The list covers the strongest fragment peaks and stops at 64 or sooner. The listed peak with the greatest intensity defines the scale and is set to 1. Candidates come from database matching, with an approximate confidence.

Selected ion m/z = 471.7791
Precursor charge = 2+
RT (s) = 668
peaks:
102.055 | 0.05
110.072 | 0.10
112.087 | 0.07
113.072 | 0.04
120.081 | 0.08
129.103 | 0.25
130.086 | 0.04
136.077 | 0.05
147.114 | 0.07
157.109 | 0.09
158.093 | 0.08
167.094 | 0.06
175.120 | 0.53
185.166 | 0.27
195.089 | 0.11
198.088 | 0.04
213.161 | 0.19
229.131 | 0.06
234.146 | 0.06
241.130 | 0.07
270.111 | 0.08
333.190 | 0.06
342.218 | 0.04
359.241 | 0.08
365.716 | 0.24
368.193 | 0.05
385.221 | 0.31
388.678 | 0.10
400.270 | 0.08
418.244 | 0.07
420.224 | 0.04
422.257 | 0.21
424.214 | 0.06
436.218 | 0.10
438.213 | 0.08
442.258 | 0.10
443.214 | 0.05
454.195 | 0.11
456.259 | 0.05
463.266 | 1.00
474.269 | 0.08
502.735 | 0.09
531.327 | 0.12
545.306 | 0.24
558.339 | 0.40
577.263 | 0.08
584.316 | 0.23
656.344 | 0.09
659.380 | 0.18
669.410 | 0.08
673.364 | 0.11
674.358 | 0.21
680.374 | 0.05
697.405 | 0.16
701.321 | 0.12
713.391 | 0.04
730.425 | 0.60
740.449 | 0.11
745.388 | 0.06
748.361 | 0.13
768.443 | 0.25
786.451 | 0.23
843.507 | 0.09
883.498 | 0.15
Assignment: RLDAQLAR
Estimated probability: 99%
Modifications: none | Molecular formula: C39H71N15O12 | Matched intensity: 44% | Cleavages seen: 7 of 7 | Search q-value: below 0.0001 | Taxon: Nitratidesulfovibrio vulgaris | Stretches of unproven order: none
Peak annotations:
- 112.087: imm R-NH3
- 157.109: y1-H2O
- 158.093: y1-NH3
- 175.120: y1
- 229.131: y2-NH3
- 342.218: y3-NH3
- 359.241: y3
- 368.193: b3-NH3
- 385.221: b3
- 456.259: b4
- 463.266: p-NH3++
- 558.339: y5
- 584.316: b5
- 656.344: y6-NH3
- 669.410: a6
- 673.364: y6
- 680.374: b6-NH3
- 697.405: b6
- 740.449: a7
- 768.443: b7
- 786.451: y7
Apparently also in the isolation window: VLAQLKDR, 2+, precursor 471.79. Ions: b2 213.161, y3 418.244, y4 531.327, y6 730.425, y7 843.507

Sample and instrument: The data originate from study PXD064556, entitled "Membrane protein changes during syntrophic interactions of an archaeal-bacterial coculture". Organisms in this study: Nitratidesulfovibrio vulgaris str. Hildenborough and Methanococcus maripaludis S2. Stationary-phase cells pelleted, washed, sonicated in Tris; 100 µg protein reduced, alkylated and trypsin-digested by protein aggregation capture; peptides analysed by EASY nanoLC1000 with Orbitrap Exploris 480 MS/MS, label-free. Experimental condition: material: whole cells; medium: CCMA medium, anaerobic, 37 °C; time: stationary phase. The digestion used trypsin. Instrument: Orbitrap Exploris 480, HCD.